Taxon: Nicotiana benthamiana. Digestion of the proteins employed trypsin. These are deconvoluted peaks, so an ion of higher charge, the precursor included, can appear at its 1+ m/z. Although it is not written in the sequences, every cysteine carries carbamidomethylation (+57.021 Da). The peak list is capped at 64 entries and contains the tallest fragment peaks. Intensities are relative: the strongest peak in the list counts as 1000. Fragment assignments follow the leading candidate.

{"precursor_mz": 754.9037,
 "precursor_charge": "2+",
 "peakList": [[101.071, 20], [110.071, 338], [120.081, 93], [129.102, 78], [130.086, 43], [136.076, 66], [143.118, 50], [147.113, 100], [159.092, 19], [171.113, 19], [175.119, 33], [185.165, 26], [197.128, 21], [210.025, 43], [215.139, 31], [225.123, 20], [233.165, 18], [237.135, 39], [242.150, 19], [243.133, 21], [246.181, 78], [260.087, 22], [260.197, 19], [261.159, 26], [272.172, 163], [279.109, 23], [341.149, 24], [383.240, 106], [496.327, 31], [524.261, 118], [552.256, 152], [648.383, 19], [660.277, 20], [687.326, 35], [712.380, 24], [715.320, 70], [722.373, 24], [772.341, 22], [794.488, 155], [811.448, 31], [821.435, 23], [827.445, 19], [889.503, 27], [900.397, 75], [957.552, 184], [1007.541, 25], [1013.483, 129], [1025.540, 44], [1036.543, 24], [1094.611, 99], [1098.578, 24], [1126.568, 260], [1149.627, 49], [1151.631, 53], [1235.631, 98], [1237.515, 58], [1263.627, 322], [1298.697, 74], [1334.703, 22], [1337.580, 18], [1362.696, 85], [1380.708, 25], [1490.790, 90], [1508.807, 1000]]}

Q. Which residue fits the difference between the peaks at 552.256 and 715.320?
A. The difference is 163.064, which corresponds to tyrosine (Y), residue mass 163.063.

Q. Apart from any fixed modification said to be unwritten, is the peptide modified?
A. Yes, this peptide has cyclisation to pyroglutamate on the N-terminus.

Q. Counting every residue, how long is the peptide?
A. Length: 13 residues.

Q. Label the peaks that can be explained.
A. Imm-Q = 101.071 | Imm-H = 110.071 | Imm-F = 120.081 | y1-H2O = 129.102 | y1-NH3 = 130.086 | Imm-Y = 136.076 | y1 = 147.113 | int. HV = 237.135 | int. QL = 242.150 | y2 = 246.181 | b3-NH3 = 341.149 | y3 = 383.240 | y4 = 496.327 | a5 = 524.261 | b5 = 552.256 | a6 = 687.326 | b6 = 715.320 | b7 = 772.341 | y7 = 794.488 | b8 = 900.397 | y8 = 957.552 | b9 = 1013.483 | y9 = 1094.611 | a10 = 1098.578 | b10 = 1126.568 | y10 = 1151.631 | a11 = 1235.631 | b11 = 1263.627 | y11 = 1298.697 | a12 = 1334.703 | b12 = 1362.696 | parent = 1508.807

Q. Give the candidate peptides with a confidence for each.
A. [-17.0265]-QVFGHYGQLLHVK (prob. 99%)

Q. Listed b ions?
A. b5, b6, b7, b8, b9, b10, b11 and b12.

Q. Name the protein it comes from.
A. Polyadenylate-binding protein RBP45-like isoform X1 (LOC104226204, A0A1U7WP20, Nicotiana sylvestris), residues 297 to 309 (other genes whose proteins hold it: 4).